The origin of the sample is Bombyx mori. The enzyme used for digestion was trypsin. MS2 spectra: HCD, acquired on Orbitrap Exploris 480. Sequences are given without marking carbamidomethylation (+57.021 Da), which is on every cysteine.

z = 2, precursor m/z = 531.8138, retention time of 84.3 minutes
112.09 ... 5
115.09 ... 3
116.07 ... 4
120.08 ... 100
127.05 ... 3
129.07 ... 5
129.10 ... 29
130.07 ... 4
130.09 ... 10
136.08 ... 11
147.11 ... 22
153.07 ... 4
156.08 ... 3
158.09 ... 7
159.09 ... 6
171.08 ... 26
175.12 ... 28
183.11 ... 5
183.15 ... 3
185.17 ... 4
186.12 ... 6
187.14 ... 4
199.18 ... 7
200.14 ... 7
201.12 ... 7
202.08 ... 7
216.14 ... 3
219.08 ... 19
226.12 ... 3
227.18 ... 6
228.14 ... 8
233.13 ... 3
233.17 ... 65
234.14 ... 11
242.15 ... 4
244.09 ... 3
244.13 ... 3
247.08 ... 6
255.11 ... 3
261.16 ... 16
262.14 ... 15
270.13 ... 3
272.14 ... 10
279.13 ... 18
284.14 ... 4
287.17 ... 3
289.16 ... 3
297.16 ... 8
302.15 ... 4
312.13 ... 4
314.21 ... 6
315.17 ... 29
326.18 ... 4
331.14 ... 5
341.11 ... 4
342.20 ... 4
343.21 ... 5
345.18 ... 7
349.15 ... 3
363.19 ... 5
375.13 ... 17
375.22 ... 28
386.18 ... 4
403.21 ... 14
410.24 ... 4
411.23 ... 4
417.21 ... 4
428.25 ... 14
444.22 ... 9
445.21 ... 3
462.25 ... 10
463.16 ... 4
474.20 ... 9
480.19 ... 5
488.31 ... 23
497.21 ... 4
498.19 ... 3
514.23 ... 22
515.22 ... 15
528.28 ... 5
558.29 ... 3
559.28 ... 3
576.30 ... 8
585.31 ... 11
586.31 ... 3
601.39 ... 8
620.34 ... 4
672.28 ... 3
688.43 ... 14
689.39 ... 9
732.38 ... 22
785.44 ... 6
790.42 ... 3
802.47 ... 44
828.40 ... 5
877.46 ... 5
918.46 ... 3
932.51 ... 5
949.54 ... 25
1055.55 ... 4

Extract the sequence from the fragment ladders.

Precursor m/z = 531.8138, charge = 2+, neutral mass = 1061.613 Da.

y series from the C-terminal end, starting value H2O + H+ (19.018):
y1 147.11: +128.09 = K
y2 262.14: +115.03 = D
y3 375.22: +113.08 = L/I
y4 488.31: +113.09 = L/I
y5 601.39: +113.08 = L/I
y6 688.43: +87.04 = S
y7 802.47: +114.04 = N
y8 949.54: +147.07 = F
What remains between the final y ion and the whole peptide (MH+)? 113.08 = L/I

The matched peptide is IFNSIILDK, calculated mass 1061.612 Da. Note that the steps do not separate L from I.

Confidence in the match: firm
Fragment annotation: 120.08 [Imm-F], 233.17 [a2], 802.47 [y7], 315.17 [int(NSI)], 129.10 [y1-H2O], 375.22 [y3], 949.54 [y8], 488.31 [y4], 147.11 [y1], 261.16 [b2], 262.14 [y2], 428.25 [int(NSII)], 688.43 [y6], 130.09 [y1-NH3], 444.22 [b4-H2O], 601.39 [y5], 297.16 [int(NSI-H2O)], 785.44 [y7-NH3], 314.21 [int(SII)], 331.14 [int(FNS-H2O)], 932.51 [y8-NH3], 342.20 [int(ILD)], 349.15 [int(FNS)], 244.13 [y2-H2O], 445.21 [b4-NH3], 558.29 [b5-NH3]